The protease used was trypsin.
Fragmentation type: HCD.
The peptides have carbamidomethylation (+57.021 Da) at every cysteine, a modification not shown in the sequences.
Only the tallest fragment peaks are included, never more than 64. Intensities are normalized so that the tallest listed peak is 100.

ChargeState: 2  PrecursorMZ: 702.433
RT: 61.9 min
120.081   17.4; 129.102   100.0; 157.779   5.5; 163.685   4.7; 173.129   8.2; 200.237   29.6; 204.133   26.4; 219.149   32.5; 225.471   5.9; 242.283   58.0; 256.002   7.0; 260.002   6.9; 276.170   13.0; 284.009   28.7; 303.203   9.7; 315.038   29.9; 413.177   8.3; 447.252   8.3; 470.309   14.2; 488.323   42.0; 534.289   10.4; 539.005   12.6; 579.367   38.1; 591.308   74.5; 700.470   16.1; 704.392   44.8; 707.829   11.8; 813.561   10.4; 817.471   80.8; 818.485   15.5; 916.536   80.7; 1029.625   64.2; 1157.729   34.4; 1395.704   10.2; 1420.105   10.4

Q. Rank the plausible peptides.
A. VFKLVLLGSGSVGK (confidence 99%)

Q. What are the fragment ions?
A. y1-H2O 129.10; y9 817.47; y10 916.54; y7 591.31; y11 1029.63; y8 704.39; b4 488.32; y12(2+) 579.37; y12 1157.73; a2 219.15; y2 204.13; imm(F) 120.08; b6 700.47; b4-H2O 470.31; int(FK) 276.17; y6 534.29; b7 813.56; y3 303.20; y5 447.25

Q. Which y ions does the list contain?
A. y2, y3, y5, y6, y7, y8, y9, y10, y11 and y12.

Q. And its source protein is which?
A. Ras-related protein Rab-17 (RAB17, Q9H0T7), residues 19 to 32.

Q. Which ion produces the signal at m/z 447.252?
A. m/z 447.252 is y5: the last 5 residues (GSVGK), charge 1+.

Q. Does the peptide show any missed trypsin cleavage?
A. 1, on the C-terminal side of K3.